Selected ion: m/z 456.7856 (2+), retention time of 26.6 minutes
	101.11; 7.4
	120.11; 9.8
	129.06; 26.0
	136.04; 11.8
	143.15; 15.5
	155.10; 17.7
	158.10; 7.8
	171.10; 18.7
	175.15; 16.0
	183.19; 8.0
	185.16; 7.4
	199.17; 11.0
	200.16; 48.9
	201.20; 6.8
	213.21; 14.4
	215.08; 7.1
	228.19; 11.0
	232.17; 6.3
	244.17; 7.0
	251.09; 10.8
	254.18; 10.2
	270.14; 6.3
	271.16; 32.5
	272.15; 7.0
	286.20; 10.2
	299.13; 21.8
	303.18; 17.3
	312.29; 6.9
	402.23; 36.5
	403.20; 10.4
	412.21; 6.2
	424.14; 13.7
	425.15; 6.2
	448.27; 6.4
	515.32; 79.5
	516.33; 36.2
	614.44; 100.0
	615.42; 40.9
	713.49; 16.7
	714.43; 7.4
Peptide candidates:
- AGAVVLVAGR: very strong, 99%
Modified residues: none; Molecular formula: C40H73N13O11; Monoisotopic mass: 911.5553 Da; Error: +1.5 ppm; Intensity explained: 71%; Bonds covered: 8 of 9; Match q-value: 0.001; Source protein: SAP domain-containing protein (CHLRE_15g635650v5, A0A0M5MUP5); Neutral mass: 911.557 Da
Matched peaks:
mz,ion
101.11,a2
129.06,b2
158.10,y1-NH3
175.15,y1
200.16,b3
215.08,y2-NH3
232.17,y2
271.16,a4
286.20,y3-NH3
299.13,b4
303.18,y3
402.23,y4
403.20,y4 isotope
515.32,y5
516.33,y5 isotope
614.44,y6
615.42,y6 isotope
713.49,y7
714.43,y7 isotope

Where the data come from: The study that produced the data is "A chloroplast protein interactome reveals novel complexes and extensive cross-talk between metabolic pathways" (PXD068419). The sample material stems from Chlamydomonas reinhardtii. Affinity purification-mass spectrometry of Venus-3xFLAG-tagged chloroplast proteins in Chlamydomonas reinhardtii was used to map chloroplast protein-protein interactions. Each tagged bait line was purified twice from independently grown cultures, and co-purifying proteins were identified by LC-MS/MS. The sample: material: cells; genotype: expressing Venus-3xFLAG-tagged chloroplast protein; treatment: anti-FLAG affinity purification; medium: TP medium, air bubbling, 150 umol photons m-2 s-1 light; extract: FLAG pull-down eluate, in-gel tryptic digest. Proteins were cut into peptides with trypsin. The spectra were recorded on Orbitrap Fusion Lumos. Fragment masses are of low resolution, good to about 0.5 m/z.